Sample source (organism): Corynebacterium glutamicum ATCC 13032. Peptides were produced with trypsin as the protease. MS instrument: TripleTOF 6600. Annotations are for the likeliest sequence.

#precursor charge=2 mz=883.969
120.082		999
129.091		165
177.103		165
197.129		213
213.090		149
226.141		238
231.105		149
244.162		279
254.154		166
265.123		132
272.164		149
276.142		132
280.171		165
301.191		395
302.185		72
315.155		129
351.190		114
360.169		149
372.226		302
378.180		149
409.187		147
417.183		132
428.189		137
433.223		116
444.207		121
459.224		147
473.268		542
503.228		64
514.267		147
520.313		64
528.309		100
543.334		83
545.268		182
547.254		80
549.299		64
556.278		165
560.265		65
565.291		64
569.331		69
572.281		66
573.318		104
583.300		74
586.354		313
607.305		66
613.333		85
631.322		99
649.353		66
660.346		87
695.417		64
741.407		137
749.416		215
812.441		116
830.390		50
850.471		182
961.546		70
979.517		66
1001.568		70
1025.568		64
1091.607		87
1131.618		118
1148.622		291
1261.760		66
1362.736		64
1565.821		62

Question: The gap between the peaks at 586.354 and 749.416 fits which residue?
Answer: The spacing comes out at 163.062. That corresponds to tyrosine (Y), residue mass 163.063.

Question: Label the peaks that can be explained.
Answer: y2 = 244.162; y3 = 301.191; y4 = 372.226; y5 = 473.268; y6 = 586.354; y7 = 749.416; y8 = 850.471; y10 = 1091.607; y11 = 1148.622; y13 = 1362.736; y6-NH3 = 569.331; y11-NH3 = 1131.618; immonium F = 120.082

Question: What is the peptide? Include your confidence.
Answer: AGFETLGLQTYLTAGPK, 99%

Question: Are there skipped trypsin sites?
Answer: It has none.